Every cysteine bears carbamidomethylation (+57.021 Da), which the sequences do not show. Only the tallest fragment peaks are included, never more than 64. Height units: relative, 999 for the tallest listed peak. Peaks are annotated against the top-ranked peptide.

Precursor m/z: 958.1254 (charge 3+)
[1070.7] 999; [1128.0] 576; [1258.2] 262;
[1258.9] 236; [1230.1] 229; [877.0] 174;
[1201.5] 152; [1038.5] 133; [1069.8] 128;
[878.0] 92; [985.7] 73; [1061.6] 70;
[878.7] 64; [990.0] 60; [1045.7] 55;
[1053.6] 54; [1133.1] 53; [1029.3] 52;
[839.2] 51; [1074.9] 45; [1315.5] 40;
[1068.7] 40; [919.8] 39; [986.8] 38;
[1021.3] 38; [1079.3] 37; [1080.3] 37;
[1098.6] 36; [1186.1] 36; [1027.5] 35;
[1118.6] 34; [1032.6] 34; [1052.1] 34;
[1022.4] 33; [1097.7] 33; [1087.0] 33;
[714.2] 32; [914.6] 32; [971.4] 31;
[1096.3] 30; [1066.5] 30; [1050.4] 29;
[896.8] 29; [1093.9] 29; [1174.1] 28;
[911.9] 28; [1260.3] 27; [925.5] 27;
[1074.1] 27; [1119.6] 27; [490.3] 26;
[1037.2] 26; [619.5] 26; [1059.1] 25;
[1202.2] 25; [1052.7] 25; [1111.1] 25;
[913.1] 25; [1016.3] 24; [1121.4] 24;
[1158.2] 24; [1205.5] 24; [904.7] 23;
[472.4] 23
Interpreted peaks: 1069.8 -> y18++, 1128.0 -> y19++, 1230.1 -> y21++, 1258.2 -> y22++, 1201.5 -> b11-H2O or y20++
Peptide: DELGGFDPTWTSGFIQIESM[Oxidation]RLRNS, 90%
PTMs: oxidation on M20
Precursor mass error: +1.6 ppm
Backbone bonds with an ion: 4 of 24
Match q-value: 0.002
Protein: Argininosuccinate synthase (arg12, O94354)
Residues: 379-403
Organism: Schizosaccharomyces pombe
Order not shown by the fragments: D1-L3, G5-F6, P8-S25

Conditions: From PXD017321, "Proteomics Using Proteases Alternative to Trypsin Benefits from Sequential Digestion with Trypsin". Source organism: Schizosaccharomyces pombe OY26. Experimental condition: strain: oy26; material: whole cell lysate; extract: in-gel digest with AspN. Digestion enzyme: Asp-N. MS2 spectra: CID, acquired on LTQ Orbitrap Elite. The fragment scans are low resolution (about ±0.5 m/z).